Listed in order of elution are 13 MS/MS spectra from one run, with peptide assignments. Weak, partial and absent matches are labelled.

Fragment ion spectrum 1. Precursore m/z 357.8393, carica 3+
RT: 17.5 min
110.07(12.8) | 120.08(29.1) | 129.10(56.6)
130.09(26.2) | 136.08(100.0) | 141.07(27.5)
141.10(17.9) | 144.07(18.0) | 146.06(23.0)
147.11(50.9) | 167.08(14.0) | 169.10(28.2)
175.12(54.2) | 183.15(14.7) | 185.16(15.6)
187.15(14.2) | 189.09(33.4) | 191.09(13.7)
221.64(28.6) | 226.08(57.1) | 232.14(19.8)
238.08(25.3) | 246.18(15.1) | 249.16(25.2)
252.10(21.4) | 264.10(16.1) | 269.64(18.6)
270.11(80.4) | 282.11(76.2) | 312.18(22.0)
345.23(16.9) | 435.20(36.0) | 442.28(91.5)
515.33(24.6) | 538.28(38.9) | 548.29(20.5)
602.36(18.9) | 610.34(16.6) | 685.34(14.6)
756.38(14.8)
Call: MSPAFPEHR 0.99
Formula: C47H70N14O13S; Explained intensity: 18%
Fragment matches: 110.07 (imm. H), 120.08 (imm. F), 175.12 (y1+), 191.09 (a2+), 269.64 (y4++), 312.18 (y2+), 538.28 (y4+), 685.34 (y5+), 756.38 (y6+)

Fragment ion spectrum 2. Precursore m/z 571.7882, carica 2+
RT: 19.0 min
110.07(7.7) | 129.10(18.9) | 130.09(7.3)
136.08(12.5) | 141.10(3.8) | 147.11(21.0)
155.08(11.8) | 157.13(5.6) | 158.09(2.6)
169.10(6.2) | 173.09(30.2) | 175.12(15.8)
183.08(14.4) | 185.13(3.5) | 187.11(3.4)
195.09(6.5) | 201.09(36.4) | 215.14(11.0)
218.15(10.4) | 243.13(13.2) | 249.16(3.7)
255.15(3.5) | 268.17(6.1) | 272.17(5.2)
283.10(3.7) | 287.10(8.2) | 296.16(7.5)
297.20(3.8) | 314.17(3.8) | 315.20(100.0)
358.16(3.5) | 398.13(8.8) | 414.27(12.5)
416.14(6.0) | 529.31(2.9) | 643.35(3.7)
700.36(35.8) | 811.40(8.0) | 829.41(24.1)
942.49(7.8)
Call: EALEGNDVPAK 0.99
Formula: C48H79N13O19; Explained intensity: 82%
Fragment matches: 129.10 (y1-H2O+), 130.09 (y1-NH3+), 141.10 (int PA-CO), 147.11 (y1+), 157.13 (int AL-CO), 169.10 (int PA), 173.09 (a2+), 183.08 (b2-H2O+), 185.13 (int AL), 201.09 (b2+), 215.14 (int LE-CO), 218.15 (y2+), 243.13 (int LE), 268.17 (int VPA), 287.10 (int GND), 296.16 (b3-H2O+), 297.20 (y3-H2O+), 314.17 (b3+), 315.20 (y3+), 414.27 (y4+), 416.14 (int EGND), 643.35 (y6+), 700.36 (y7+), 811.40 (y8-H2O+), 829.41 (y8+), 942.49 (y9+)

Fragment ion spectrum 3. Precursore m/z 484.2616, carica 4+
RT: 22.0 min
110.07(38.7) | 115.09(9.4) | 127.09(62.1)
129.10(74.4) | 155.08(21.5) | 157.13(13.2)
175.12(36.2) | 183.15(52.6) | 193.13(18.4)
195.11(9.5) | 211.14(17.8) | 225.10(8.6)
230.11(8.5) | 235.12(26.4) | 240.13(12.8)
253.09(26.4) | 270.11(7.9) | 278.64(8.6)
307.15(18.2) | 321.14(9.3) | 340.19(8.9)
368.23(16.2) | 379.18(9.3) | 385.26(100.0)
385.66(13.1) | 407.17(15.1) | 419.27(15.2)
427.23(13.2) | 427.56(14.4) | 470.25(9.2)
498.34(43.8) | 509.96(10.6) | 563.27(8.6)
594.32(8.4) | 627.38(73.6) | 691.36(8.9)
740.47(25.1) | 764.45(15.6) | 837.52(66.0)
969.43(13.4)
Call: GPEHPHEAQKPVELPIR 0.90
Formula: C86H136N26O25; Explained intensity: 54%
Fragment matches: 110.07 (imm. H), 127.09 (a2+), 155.08 (b2+), 175.12 (y1+), 183.15 (int LP-CO), 193.13 (y3++), 211.14 (int LP), 235.12 (int HP), 340.19 (int ELP), 368.23 (y3-NH3+), 385.26 (y3+), 498.34 (y4+), 627.38 (y5+), 691.36 (int PHEAQK)

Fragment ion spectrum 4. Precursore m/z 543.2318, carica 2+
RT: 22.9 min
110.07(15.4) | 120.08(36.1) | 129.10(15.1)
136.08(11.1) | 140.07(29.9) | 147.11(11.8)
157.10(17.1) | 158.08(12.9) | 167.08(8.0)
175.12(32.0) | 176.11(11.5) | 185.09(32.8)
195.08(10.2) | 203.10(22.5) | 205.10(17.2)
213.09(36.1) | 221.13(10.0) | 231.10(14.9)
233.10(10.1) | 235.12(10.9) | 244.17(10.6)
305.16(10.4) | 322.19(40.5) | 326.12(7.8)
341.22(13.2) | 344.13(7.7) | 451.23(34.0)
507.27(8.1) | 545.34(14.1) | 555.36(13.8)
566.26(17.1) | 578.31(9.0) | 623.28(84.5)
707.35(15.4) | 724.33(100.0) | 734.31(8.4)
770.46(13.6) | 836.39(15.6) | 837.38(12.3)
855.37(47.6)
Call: ETMTGDEFR 0.99
Formula: C44H68N12O18S; Explained intensity: 60%
Fragment matches: 120.08 (imm. F), 175.12 (y1+), 203.10 (a2+), 205.10 (int TM-CO), 213.09 (b2-H2O+), 231.10 (b2+), 233.10 (int TM), 305.16 (y2-NH3+), 322.19 (y2+), 344.13 (b3-H2O+), 451.23 (y3+), 566.26 (y4+), 623.28 (y5+), 724.33 (y6+), 855.37 (y7+)

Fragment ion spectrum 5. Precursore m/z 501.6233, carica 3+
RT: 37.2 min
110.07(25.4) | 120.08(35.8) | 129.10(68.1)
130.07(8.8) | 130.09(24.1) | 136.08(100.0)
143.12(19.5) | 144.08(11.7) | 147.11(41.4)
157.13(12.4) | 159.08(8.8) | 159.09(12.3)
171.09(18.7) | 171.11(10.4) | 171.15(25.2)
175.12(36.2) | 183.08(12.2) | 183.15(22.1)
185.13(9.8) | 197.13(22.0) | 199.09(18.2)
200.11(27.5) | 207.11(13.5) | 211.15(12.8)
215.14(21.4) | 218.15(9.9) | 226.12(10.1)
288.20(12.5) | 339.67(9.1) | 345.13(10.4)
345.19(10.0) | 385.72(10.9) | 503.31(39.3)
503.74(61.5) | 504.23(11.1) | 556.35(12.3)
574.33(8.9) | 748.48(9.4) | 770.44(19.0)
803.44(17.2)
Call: EITGIASFKPAAVAK 0.60 / something else 0.40
Fragment matches: 120.08 (imm. F), 129.10 (y1-H2O+), 130.09 (y1-NH3+), 147.11 (y1+), 215.14 (a2+), 218.15 (y2+), 556.35 (y6+)

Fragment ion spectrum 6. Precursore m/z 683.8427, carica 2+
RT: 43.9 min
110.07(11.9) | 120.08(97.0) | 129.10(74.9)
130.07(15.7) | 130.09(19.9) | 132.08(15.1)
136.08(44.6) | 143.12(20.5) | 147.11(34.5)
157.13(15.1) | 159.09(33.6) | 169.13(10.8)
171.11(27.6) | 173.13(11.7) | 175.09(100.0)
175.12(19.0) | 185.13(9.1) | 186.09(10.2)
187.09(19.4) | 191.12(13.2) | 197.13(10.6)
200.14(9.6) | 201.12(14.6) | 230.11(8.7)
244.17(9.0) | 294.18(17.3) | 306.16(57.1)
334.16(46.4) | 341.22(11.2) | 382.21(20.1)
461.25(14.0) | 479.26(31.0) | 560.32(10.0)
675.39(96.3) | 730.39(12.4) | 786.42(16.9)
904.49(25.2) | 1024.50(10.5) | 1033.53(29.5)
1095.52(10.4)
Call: FWETQPVGQFK 0.99
Formula: C66H91N15O17; Explained intensity: 61%
Fragment matches: 120.08 (imm. F), 129.10 (y1-H2O+), 130.09 (y1-NH3+), 147.11 (y1+), 159.09 (imm. W), 169.13 (int PV-CO), 186.09 (int GQ), 197.13 (int PV), 230.11 (int TQ), 294.18 (y2+), 306.16 (a2+), 334.16 (b2+), 382.21 (int QPVG), 461.25 (y4-H2O+), 479.26 (y4+), 675.39 (y6+), 786.42 (y7-NH3+), 904.49 (y8+), 1033.53 (y9+)

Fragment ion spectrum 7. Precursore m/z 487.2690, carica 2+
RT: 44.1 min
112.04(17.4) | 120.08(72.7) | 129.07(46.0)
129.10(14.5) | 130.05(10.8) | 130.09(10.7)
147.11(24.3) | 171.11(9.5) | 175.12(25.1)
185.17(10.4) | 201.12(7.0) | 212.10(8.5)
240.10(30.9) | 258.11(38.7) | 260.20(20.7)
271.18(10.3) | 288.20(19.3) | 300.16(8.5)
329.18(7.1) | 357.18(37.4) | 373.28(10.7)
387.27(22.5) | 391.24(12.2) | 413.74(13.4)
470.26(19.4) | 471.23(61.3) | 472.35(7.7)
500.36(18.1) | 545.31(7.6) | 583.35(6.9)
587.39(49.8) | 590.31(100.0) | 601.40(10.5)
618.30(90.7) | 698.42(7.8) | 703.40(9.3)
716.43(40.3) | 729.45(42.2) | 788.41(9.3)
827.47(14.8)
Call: [+42.0106]-SQESLVLR 0.99
Formula: C41H72N12O15; Explained intensity: 31%
Fragment matches: 130.05 (b1+), 175.12 (y1+), 240.10 (b2-H2O+), 258.11 (b2+), 271.18 (y2-NH3+), 288.20 (y2+), 387.27 (y3+), 413.74 (y7-H2O++), 500.36 (y4+), 587.39 (y5+), 698.42 (y6-H2O+), 716.43 (y6+), 827.47 (y7-NH3+)
Likely interfering peptide: RAEGGFLGAEVILK/3 at m/z 487.28, with 147.11 (y1+), 260.20 (y2+), 373.28 (y3+), 471.23 (b5+), 472.35 (y4+), 601.40 (y5+), 618.30 (b6+), 729.45 (y7+), 788.41 (b8+)

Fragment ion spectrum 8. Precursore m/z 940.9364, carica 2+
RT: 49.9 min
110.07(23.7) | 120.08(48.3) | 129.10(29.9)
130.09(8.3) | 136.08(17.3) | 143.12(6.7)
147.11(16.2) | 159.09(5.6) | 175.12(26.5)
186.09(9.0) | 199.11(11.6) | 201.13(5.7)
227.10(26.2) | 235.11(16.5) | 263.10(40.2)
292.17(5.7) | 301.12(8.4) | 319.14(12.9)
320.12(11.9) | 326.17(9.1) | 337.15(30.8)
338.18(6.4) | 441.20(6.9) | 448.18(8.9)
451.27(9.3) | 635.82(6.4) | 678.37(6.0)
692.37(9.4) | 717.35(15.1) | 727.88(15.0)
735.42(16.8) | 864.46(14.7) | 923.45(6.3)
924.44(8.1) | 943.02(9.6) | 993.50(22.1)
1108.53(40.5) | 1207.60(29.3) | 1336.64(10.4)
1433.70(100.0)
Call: FDGQPEVDEEGNILYR 0.99
Formula: C82H121N21O30; Explained intensity: 71%
Fragment matches: 120.08 (imm. F), 136.08 (imm. Y), 175.12 (y1+), 186.09 (int GQ), 199.11 (int PE-CO), 227.10 (int PE), 235.11 (a2+), 263.10 (b2+), 301.12 (int DGQ), 320.12 (b3+), 326.17 (int PEV), 338.18 (y2+), 441.20 (int PEVD), 448.18 (b4+), 451.27 (y3+), 717.35 (y12++), 735.42 (y6+), 864.46 (y7+), 993.50 (y8+), 1108.53 (y9+), 1207.60 (y10+), 1336.64 (y11+), 1433.70 (y12+)

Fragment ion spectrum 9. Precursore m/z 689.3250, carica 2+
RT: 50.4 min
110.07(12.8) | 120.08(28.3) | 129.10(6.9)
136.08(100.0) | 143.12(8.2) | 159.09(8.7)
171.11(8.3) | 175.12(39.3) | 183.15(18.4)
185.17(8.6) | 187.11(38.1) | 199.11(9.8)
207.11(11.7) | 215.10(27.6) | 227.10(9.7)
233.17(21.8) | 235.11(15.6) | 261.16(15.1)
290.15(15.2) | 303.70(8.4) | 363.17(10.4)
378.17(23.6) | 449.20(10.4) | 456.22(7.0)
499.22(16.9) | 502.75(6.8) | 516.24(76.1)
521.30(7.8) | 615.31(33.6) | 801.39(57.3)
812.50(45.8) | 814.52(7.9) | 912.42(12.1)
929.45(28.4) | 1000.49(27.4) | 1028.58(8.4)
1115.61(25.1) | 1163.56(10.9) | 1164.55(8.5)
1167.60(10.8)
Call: DVYAQWVPEDR 0.99
Formula: C62H88N16O20; Explained intensity: 70%
Fragment matches: 136.08 (imm. Y), 159.09 (imm. W), 175.12 (y1+), 187.11 (a2+), 199.11 (int PE-CO), 207.11 (int YA-CO), 215.10 (b2+), 227.10 (int PE), 235.11 (int YA), 290.15 (y2+), 363.17 (int YAQ), 378.17 (b3+), 449.20 (b4+), 456.22 (y7-H2O++), 499.22 (y4-NH3+), 516.24 (y4+), 615.31 (y5+), 801.39 (y6+), 912.42 (y7-NH3+), 929.45 (y7+), 1000.49 (y8+), 1163.56 (y9+)

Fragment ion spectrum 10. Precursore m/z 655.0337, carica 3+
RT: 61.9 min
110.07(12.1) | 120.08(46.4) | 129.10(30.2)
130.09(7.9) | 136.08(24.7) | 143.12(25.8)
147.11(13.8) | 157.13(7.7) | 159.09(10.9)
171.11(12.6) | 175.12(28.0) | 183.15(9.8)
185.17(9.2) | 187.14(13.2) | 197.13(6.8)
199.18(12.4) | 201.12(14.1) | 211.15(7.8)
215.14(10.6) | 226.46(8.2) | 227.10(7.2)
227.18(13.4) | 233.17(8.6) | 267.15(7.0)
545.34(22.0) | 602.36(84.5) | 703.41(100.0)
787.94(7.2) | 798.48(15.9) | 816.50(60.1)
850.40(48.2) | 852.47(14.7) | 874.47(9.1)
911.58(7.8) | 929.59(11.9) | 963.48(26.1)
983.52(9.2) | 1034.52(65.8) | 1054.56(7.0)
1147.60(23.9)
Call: KSQYLDDIAILTGGTVIR 0.99
Formula: C87H147N23O28; Explained intensity: 68%
Fragment matches: 136.08 (imm. Y), 175.12 (y1+), 187.14 (int LT-CO), 197.13 (int LT-H2O), 199.18 (int IL-CO), 201.12 (int TV), 215.14 (int LT), 227.18 (int IL), 545.34 (y5+), 602.36 (y6+), 703.41 (y7+), 798.48 (y8-H2O+), 816.50 (y8+), 850.40 (b7+), 911.58 (y9-H2O+), 929.59 (y9+), 963.48 (b8+), 1034.52 (b9+), 1147.60 (b10+)

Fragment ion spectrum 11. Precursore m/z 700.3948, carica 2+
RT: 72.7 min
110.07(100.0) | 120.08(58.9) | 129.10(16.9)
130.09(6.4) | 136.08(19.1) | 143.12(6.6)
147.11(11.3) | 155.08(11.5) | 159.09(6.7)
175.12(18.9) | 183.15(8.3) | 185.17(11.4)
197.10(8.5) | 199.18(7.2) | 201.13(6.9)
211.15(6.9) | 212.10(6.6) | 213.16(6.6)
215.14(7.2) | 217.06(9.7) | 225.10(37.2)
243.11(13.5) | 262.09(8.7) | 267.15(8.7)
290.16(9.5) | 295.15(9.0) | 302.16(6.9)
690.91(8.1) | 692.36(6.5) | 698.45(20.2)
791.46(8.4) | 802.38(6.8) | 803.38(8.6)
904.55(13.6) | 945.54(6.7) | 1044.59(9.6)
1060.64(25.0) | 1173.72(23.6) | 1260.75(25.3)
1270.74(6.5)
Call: AGNIVDDLLTGALK 0.90
Formula: C61H106N16O21; Explained intensity: 20%
Fragment matches: 129.10 (y1-H2O+), 130.09 (y1-NH3+), 147.11 (y1+), 225.10 (b3-H2O+), 243.11 (b3+), 698.45 (y7-NH3+), 945.54 (y9+), 1044.59 (y10+)

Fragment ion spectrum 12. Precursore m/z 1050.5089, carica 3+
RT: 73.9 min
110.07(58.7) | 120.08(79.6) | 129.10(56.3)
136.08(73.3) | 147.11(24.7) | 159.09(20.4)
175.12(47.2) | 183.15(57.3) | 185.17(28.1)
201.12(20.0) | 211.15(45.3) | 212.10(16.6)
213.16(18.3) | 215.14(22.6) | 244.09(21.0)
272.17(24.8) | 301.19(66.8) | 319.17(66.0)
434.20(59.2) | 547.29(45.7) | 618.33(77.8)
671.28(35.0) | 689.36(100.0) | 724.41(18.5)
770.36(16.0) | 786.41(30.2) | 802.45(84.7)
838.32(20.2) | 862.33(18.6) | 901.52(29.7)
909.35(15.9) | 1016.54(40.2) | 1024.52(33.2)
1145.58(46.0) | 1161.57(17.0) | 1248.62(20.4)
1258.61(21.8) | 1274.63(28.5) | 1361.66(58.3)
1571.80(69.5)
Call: LVNETLASDETYGNAPLSEEDVLAAIDSGR 0.90
Formula: C133H213N35O53; Explained intensity: 65%
Fragment matches: 136.08 (imm. Y), 175.12 (y1+), 183.15 (int PL-CO), 185.17 (a2+), 201.12 (int LS), 211.15 (int PL), 213.16 (b2+), 215.14 (int TL), 244.09 (int NE), 319.17 (y3+), 434.20 (y4+), 547.29 (y5+), 618.33 (y6+), 689.36 (y7+), 786.41 (y15++), 802.45 (y8+), 901.52 (y9+), 1016.54 (y10+), 1145.58 (y11+), 1274.63 (y12+), 1361.66 (y13+), 1571.80 (y15+)

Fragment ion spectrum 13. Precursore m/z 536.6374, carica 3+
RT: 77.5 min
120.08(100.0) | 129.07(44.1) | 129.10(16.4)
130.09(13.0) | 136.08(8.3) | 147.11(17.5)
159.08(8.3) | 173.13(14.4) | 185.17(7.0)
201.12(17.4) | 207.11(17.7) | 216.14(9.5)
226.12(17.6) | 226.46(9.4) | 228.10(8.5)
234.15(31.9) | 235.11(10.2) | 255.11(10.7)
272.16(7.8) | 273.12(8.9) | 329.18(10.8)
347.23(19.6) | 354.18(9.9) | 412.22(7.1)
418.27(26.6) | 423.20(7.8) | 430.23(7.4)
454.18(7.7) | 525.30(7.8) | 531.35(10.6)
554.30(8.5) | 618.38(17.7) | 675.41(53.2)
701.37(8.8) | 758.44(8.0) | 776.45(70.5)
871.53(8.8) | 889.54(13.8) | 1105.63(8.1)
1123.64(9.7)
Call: GAGSVLSFLTGSLALSK 0.99
Formula: C72H122N18O23; Explained intensity: 84%
Fragment matches: 120.08 (imm. F), 129.07 (b2+), 129.10 (y1-H2O+), 130.09 (y1-NH3+), 147.11 (y1+), 159.08 (int TG), 201.12 (y4-NH3++), 207.11 (int SF-CO), 216.14 (y2-H2O+), 234.15 (y2+), 235.11 (int SF), 255.11 (b4-H2O+), 272.16 (int LTG), 273.12 (b4+), 329.18 (int GSLA), 347.23 (y3+), 354.18 (b5-H2O+), 418.27 (y4+), 531.35 (y5+), 554.30 (b7-H2O+), 618.38 (y6+), 675.41 (y7+), 758.44 (y8-H2O+), 776.45 (y8+), 871.53 (y9-H2O+), 889.54 (y9+), 1105.63 (y11-H2O+), 1123.64 (y11+)

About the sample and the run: Proteolysis: trypsin. Fragment ions were generated by HCD.